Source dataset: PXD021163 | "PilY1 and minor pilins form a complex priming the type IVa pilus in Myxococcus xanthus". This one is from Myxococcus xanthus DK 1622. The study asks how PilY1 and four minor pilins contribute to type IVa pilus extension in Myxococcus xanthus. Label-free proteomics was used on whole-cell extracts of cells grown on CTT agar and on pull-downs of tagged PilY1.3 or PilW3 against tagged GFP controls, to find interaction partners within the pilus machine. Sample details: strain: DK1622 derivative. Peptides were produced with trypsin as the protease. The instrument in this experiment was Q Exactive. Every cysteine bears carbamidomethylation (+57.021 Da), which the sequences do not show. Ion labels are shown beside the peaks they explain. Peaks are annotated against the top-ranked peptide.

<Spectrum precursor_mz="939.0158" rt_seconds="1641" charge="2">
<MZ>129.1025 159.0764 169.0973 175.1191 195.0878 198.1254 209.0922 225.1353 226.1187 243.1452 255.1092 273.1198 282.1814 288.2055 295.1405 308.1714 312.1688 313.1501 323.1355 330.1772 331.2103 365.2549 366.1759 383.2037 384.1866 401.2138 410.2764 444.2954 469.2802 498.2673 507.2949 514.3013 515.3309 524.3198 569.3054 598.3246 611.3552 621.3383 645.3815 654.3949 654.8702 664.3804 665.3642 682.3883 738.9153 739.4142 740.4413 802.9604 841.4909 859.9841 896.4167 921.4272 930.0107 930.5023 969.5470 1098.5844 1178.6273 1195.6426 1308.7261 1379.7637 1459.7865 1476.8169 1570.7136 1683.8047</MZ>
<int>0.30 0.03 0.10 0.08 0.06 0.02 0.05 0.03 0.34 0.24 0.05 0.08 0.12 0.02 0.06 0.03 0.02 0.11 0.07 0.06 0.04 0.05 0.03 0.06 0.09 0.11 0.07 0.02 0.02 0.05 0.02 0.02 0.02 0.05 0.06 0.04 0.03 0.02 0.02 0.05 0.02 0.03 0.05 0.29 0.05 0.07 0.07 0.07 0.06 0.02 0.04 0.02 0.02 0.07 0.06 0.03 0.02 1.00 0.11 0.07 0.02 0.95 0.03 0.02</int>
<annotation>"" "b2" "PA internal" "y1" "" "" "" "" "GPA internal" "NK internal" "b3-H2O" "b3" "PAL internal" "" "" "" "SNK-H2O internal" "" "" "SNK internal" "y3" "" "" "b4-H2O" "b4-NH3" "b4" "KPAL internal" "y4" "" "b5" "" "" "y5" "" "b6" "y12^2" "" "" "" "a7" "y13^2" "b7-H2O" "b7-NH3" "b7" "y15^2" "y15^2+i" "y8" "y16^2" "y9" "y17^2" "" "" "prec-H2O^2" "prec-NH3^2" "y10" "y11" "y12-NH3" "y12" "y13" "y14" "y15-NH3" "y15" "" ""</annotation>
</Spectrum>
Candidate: ASNKPALPEQTGPAALGVR
Confidence: 0.99
Modifications: none
Formula: C81H137N25O26
Mass error: +0.2 ppm
Matched intensity: 81%
Cleavages seen: 14 of 18
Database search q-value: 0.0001
Protein: Efflux transporter, RND family, MFP subunit (MXAN_2968, Q1D846)
Residues: 30-48
Precursor neutral mass: 1876.017 Da
Residues the ladder does not order: A1-S2, G12-A14, G17-V18